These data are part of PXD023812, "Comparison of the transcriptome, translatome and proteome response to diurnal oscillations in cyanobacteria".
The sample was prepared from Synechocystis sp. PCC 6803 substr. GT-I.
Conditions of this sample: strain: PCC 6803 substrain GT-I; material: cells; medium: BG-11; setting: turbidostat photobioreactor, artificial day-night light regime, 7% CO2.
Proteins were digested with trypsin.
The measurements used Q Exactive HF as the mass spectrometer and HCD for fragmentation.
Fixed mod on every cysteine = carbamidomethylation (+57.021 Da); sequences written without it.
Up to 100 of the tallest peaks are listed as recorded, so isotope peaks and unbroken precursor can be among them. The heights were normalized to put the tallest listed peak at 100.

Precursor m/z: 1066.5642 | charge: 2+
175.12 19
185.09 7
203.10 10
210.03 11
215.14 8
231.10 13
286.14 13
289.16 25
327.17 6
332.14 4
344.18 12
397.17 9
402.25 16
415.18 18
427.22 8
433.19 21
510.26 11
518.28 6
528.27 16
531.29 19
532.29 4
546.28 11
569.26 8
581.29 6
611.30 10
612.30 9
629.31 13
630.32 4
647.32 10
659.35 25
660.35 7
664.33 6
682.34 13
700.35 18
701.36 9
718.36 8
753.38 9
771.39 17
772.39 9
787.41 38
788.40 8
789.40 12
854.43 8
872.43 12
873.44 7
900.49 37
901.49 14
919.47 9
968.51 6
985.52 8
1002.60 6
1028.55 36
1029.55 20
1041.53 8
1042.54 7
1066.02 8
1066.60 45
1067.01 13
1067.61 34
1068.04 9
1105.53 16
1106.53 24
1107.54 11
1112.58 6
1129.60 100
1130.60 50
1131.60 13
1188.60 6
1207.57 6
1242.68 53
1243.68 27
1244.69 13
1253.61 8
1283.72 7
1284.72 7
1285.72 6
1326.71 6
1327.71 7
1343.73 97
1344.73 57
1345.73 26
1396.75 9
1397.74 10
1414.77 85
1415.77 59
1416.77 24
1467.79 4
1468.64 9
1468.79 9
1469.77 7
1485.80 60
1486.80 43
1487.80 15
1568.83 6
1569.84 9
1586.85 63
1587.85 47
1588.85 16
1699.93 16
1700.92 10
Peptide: TTTELTAATLTQLQQEINR
Reliability: almost certain, 99%
PTMs: none
Calculated mass: 2131.1121 Da
Share of listed intensity explained: 80%
Bond coverage: 16 of 18
Protein: PleD gene product (slr1657, P74658)
Taxon: Synechocystis sp.
Observed mass: 2131.114 Da
Ions assigned: 175.12 = y1, 185.09 = b2-H2O, 203.10 = b2, 215.14 = internal LT, 231.10 = internal TE, 286.14 = b3-H2O, 289.16 = y2, 332.14 = internal TTE, 344.18 = internal TEL, 402.25 = y3, 415.18 = b4-H2O, 433.19 = b4, 518.28 = a5, 528.27 = b5-H2O, 531.29 = y4, 532.29 = y4 13C, 546.28 = b5, 629.31 = b6-H2O, 630.32 = b6-H2O 13C, 647.32 = b6, 659.35 = y5, 660.35 = y5 13C, 700.35 = b7-H2O, 701.36 = b7-H2O 13C, 718.36 = b7, 771.39 = b8-H2O, 772.39 = b8-H2O 13C, 787.41 = y6, 788.40 = y6 13C, 789.40 = b8, 872.43 = b9-H2O, 873.44 = b9-H2O 13C, 900.49 = y7, 901.49 = y7 13C, 985.52 = b10-H2O, 1028.55 = y8, 1029.55 = y8 13C, 1112.58 = y9-NH3, 1129.60 = y9, 1130.60 = y9 13C, 1131.60 = y9 13C2, 1242.68 = y10, 1243.68 = y10 13C, 1244.69 = y10 13C2, 1326.71 = y11-NH3, 1327.71 = b13-H2O, 1343.73 = y11, 1344.73 = y11 13C, 1345.73 = y11 13C2, 1396.75 = y12-H2O, 1397.74 = y12-NH3, 1414.77 = y12, 1415.77 = y12 13C, 1416.77 = y12 13C2, 1467.79 = y13-H2O, 1485.80 = y13, 1486.80 = y13 13C, 1487.80 = y13 13C2, 1568.83 = y14-H2O, 1569.84 = y14-H2O 13C, 1586.85 = y14, 1587.85 = y14 13C, 1588.85 = y14 13C2, 1699.93 = y15, 1700.92 = y15 13C